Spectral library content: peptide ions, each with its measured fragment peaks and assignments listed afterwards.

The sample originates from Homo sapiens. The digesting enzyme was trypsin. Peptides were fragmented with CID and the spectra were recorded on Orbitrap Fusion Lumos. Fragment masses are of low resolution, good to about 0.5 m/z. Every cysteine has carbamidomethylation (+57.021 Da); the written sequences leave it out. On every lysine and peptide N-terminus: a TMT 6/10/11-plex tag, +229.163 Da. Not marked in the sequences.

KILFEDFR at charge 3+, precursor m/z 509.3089
322.2 / 33 (y_2), 323.1 / 3, 376.3 / 2, 463.3 / 1, 481.1 / 2, 488.8 / 2, 491.2 / 2, 500.3 / 2, 545.4 / 2, 555.3 / 1,
602.3 / 2, 603.0 / 100 (b_6++), 604.4 / 1, 642.4 / 2, 668.9 / 1, 676.4 / 1, 684.7 / 2
Conf.: confident

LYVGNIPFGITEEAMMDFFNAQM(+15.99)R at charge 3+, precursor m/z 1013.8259
450.3 / 12 (y_3), 521.2 / 15 (y_4), 571.3 / 12, 635.3 / 33 (y_5), 774.4 / 20, 776.4 / 11 (b_5), 782.4 / 29 (y_6), 832.1 / 14 (b_13++), 845.6 / 12, 862.7 / 11,
865.6 / 10, 867.7 / 50 (b_14++), 889.5 / 100 (b_6), 890.6 / 49 (b_6 isotope), 894.0 / 10, 901.8 / 11, 923.5 / 14, 924.5 / 12, 929.5 / 15 (y_7), 933.0 / 16 (b_15++),
934.5 / 12, 937.5 / 12, 957.9 / 20, 976.5 / 17, 978.1 / 12, 980.5 / 17, 982.3 / 11, 992.7 / 37, 996.3 / 12, 999.3 / 10,
1002.3 / 16, 1041.8 / 11, 1044.4 / 34 (y_8), 1045.5 / 16 (y_8 isotope), 1047.2 / 10, 1048.2 / 21, 1051.6 / 24, 1059.4 / 15, 1066.8 / 10, 1074.8 / 11,
1076.0 / 15 (y_18++), 1081.9 / 12, 1100.6 / 10, 1106.8 / 15, 1107.6 / 14, 1117.3 / 11, 1120.6 / 11, 1129.9 / 13, 1131.2 / 21, 1133.8 / 11,
1139.0 / 18, 1147.8 / 11, 1175.6 / 18 (y_9), 1176.4 / 18, 1189.8 / 10 (y_20++), 1203.6 / 10 (b_19++), 1213.7 / 16, 1223.4 / 13, 1281.2 / 13, 1287.0 / 13,
1296.0 / 50 (b_21++), 1296.6 / 27, 1303.7 / 30 (b_10), 1305.0 / 16
Conf.: confident

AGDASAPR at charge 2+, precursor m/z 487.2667
158.1 / 2, 175.0 / 4 (y_1), 230.2 / 7, 255.2 / 10 (y_2-NH3), 272.1 / 3 (y_2), 273.2 / 2, 287.0 / 1, 301.3 / 2 (b_1), 313.0 / 1, 326.2 / 2,
338.1 / 2, 339.1 / 1, 343.2 / 2, 358.2 / 2, 376.2 / 1, 401.7 / 3, 412.3 / 1, 425.3 / 1, 430.1 / 2, 434.0 / 2,
434.6 / 2, 438.8 / 2, 441.6 / 1, 444.3 / 1, 446.7 / 2, 454.3 / 34, 455.3 / 100 (b_3-H2O), 456.0 / 6, 457.1 / 3, 459.2 / 4,
460.4 / 2, 464.0 / 2, 465.1 / 2, 466.1 / 8, 467.2 / 1, 469.2 / 11, 470.4 / 4, 472.5 / 5, 473.3 / 70 (b_3), 474.2 / 5 (b_3 isotope),
475.3 / 2, 478.3 / 21 (precursor-H2O++), 481.4 / 2, 501.3 / 71 (y_5), 502.2 / 3 (y_5 isotope), 503.2 / 2, 544.5 / 2, 613.3 / 2, 616.2 / 2, 624.4 / 1,
631.3 / 7 (b_5), 635.3 / 2, 636.2 / 1, 673.4 / 6 (y_7), 674.4 / 6, 684.4 / 5 (b_6-H2O), 702.4 / 27 (b_6), 744.4 / 7, 799.4 / 6 (b_7), 815.4 / 6,
816.4 / 12, 817.4 / 9, 818.3 / 3, 819.4 / 11
Conf.: confident